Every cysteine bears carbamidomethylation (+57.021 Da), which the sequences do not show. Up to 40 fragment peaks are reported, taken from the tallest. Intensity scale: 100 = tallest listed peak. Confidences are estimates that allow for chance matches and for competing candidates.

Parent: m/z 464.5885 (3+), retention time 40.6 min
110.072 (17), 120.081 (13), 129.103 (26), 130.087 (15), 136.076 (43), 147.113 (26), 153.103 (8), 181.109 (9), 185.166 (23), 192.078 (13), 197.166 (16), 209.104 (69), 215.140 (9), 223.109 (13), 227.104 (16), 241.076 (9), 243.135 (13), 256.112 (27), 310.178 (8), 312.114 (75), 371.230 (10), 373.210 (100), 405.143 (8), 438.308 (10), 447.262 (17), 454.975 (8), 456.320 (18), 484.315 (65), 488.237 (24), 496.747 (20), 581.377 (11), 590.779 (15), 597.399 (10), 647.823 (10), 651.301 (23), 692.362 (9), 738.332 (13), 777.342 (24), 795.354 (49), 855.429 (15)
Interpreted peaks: 147.113 = y1 +K; 373.210 = y3 +PQ[Deamidated]; 488.237 = y4 +D; 651.301 = y5 +Y; 738.332 = y6 +S; 795.354 = y7 +G; 371.230 = b3 +KIE; 484.315 = b4 +L; 597.399 = b5 +L; 129.103 = y1-H2O; 130.087 = y1-NH3; 777.342 = y7-H2O; 456.320 = a4; 215.140 = internal IE-CO; 227.104 = internal PQ[Deamidated]; 243.135 = internal IE; 136.076 = Imm-Y
Peptide: KIELLGSYDPQ[Deamidated]K
Confidence: very high, 99%
Molecular formula: C63H102N14O21
Calculated mass: 1390.7344 Da
Error: +6.7 ppm
Share of listed intensity explained: 53%
Bonds covered: 8 of 11
Protein: Low molecular weight phosphotyrosine protein phosphatase (ACP1, P24666)
Species: Homo sapiens
Precursor neutral mass: 1390.744 Da

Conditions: Source organism: Homo sapiens. Fragmentation = HCD.